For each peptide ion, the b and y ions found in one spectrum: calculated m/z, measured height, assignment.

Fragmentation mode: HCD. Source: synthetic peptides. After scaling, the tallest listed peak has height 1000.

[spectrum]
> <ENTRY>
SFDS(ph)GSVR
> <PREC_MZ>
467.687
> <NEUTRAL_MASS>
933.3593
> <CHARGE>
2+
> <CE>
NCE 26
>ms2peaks
175.12|100(y1)  235.11|460(b2)  274.19|80(y2)  350.13|160(b3)  350.64|20(y6²⁺)  418.24|40(y4)  424.17|60(y7²⁺)  585.24|280(y5)  700.27|1000(y6)  847.33|20(y7)

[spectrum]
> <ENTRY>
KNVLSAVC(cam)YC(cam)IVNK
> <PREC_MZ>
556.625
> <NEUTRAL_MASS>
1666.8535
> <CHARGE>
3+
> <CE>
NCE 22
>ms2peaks
147.11|90(y1)  243.15|20(b2)  261.16|250(y2)  307.19|30(b6²⁺)  317.17|60(y5²⁺)  342.21|40(b3)  356.72|190(b7²⁺)  360.22|180(y3)  398.70|190(y6²⁺)  436.74|130(b8²⁺)
455.30|80(b4)  473.31|150(y4)  478.72|630(y7²⁺)  518.27|30(b9²⁺)  528.25|180(y8²⁺)  542.33|80(b5)  563.77|20(y9²⁺)  598.28|80(b10²⁺)  607.29|30(y10²⁺)  613.37|1000(b6)
633.34|440(y5)  654.83|60(b11²⁺)  663.83|10(y11²⁺)  704.36|30(b12²⁺)  712.44|650(b7)  761.38|20(b13²⁺)  796.40|690(y6)  872.47|150(b8)  956.43|560(y7)  1035.53|30(b9)
1055.50|30(y8)  1195.56|20(b10)  1308.64|20(b11)

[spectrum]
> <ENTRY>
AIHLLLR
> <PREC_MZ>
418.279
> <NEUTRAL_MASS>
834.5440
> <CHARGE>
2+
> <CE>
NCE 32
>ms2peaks
175.12|190(y1)  185.13|30(b2)  288.20|60(y2)  322.19|190(b3)  326.22|1000(y5²⁺)  382.76|40(y6²⁺)  401.29|410(y3)  435.27|30(b4)  514.37|790(y4)  548.36|10(b5)
651.43|470(y5)  764.51|10(y6)

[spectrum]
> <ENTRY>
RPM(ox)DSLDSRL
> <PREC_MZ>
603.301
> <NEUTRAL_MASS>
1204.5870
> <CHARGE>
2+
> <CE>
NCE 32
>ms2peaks
375.24|1000(y3)  516.22|89(b4)  537.75|89(b9²⁺)  690.38|156(y6)  716.34|22(b6)  805.41|22(y7)  831.37|556(b7)  1049.49|22(y9)

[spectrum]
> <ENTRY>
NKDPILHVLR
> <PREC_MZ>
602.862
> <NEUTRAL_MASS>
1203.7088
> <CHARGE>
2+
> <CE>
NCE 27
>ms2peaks
175.12|40(y1)  243.15|220(b2)  288.20|20(y2)  358.17|540(b3)  387.27|30(y3)  424.28|90(y7²⁺)  481.79|60(y8²⁺)  524.33|110(y4)  545.84|100(y9²⁺)  568.31|20(b5)
637.41|70(y5)  681.39|30(b6)  750.50|20(y6)  818.45|20(b7)  847.55|1000(y7)  962.58|530(y8)  1030.60|20(b9)

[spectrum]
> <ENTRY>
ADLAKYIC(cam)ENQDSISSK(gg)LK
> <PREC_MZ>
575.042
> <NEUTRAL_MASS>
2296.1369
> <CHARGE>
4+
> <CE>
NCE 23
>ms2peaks
147.11|40(y1)  187.07|270(b2)  260.20|60(y2)  295.19|20(y4²⁺)  300.16|100(b3)  338.70|110(y5²⁺)  371.19|40(b4)  395.25|40(y6²⁺)  438.76|40(y7²⁺)  496.27|30(y8²⁺)
499.29|20(b5)  502.33|60(y3)  508.24|10(y12³⁺)  560.30|50(y9²⁺)  589.37|270(y4)  589.78|30(b10²⁺)  617.33|80(y10²⁺)  642.99|60(y15³⁺)  653.81|70(b11²⁺)  662.35|100(b6)
666.67|240(y16³⁺)  676.40|1000(y5)  681.85|100(y11²⁺)  704.36|510(y17³⁺)  711.32|120(b12²⁺)  742.71|200(y18³⁺)  754.84|170(b13²⁺)  761.86|180(y12²⁺)  775.43|140(b7)  789.48|140(y6)
818.40|20(y13²⁺)  876.51|120(y7)  899.94|50(y14²⁺)  935.47|40(b8)  991.54|90(y8)  999.50|10(y16²⁺)  1064.51|30(b9)  1119.60|20(y9)  1178.55|10(b10)

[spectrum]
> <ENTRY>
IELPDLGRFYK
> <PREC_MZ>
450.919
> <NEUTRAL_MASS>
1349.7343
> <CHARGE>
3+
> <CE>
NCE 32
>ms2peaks
147.11|60(y1)  243.13|340(b2)  310.18|20(y2)  356.22|10(b3)  392.23|120(y6²⁺)  449.74|40(y7²⁺)  498.27|1000(y8²⁺)  554.81|140(y9²⁺)  619.33|30(y10²⁺)  670.37|150(y5)
783.45|240(y6)  898.48|260(y7)  995.53|230(y8)

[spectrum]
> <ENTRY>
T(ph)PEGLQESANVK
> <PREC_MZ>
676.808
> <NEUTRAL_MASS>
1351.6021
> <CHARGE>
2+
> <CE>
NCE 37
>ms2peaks
147.11|760(y1)  246.18|270(y2)  279.07|70(b2)  360.22|240(y3)  431.26|140(y4)  518.29|440(y5)  586.30|340(y11²⁺)  647.34|400(y6)  775.39|410(y7)  888.48|170(y8)
945.50|1000(y9)  1074.54|250(y10)  1171.60|210(y11)

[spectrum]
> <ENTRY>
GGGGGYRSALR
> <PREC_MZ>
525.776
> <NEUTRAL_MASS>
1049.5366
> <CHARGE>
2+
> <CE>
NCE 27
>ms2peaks
172.07|60(b3)  175.12|1000(y1)  229.09|70(b4)  359.24|100(y3)  446.27|220(y4)  449.18|50(b6)  468.75|240(y9²⁺)  605.28|160(b7)  692.31|70(b8)  763.35|200(b9)
876.43|960(b10)

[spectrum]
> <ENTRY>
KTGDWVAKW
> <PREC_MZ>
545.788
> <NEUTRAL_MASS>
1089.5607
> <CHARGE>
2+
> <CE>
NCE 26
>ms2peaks
205.10|1000(y1)  230.15|57(b2)  333.19|276(y2)  402.20|172(b4)  404.23|172(y3)  443.74|69(b8²⁺)  503.30|57(y4)  588.28|103(b5)  687.35|276(b6)  689.38|138(y5)
758.38|632(b7)  804.40|11(y6)  861.43|172(y7)  886.48|402(b8)  962.47|310(y8)

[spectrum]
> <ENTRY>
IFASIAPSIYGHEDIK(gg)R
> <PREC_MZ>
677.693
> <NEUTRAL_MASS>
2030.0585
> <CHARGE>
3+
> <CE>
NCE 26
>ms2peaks
175.12|30(y1)  261.16|350(b2)  332.20|90(b3)  417.26|30(y2)  419.23|60(b4)  530.34|30(y3)  532.31|10(b5)  566.28|20(y8²⁺)  622.82|20(y9²⁺)  645.37|20(y4)
666.34|30(y10²⁺)  714.87|610(y11²⁺)  750.38|580(y12²⁺)  774.41|30(y5)  806.93|180(y13²⁺)  850.44|450(y14²⁺)  885.96|1000(y15²⁺)  911.47|20(y6)  959.49|180(y16²⁺)  968.49|80(y7)
1131.55|80(y8)  1244.64|10(y9)  1428.72|70(y11)

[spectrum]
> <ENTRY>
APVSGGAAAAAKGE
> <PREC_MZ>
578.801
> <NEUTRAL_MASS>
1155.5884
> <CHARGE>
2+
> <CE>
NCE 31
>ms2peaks
169.10|570(b2)  205.08|50(y2)  268.17|310(b3)  333.18|230(y3)  355.20|170(b4)  404.21|150(y4)  469.24|80(b6)  475.25|140(y5)  505.27|60(b13²⁺)  540.28|110(b7)
543.28|690(y13²⁺)  546.29|120(y6)  611.31|90(b8)  617.33|150(y7)  682.35|130(b9)  688.36|50(y8)  745.38|160(y9)  753.39|140(b10)  802.41|330(y10)  824.43|160(b11)
889.44|1000(y11)  988.51|370(y12)

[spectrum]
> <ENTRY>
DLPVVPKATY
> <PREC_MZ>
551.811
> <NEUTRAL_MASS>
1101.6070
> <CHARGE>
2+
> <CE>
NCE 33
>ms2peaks
182.08|130(y1)  229.12|120(b2)  283.13|70(y2)  326.17|40(b3)  354.17|20(y3)  425.24|40(b4)  437.76|760(y8²⁺)  482.26|60(y4)  524.31|30(b5)  579.31|1000(y5)
678.38|630(y6)  777.45|130(y7)  874.50|130(y8)

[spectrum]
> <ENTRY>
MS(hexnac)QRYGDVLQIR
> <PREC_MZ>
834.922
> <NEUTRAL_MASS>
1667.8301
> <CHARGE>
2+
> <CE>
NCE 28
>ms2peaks
175.12|260(y1)  288.20|30(y2)  416.26|20(y3)  529.35|20(y4)  624.35|50(y10²⁺)  628.41|1000(y5)  706.32|20(b4)  800.46|70(y7)  963.53|90(y8)  1041.43|840(b7)
1140.50|20(b8)  1253.58|20(b9)  1381.64|30(b10)  1494.73|120(b11)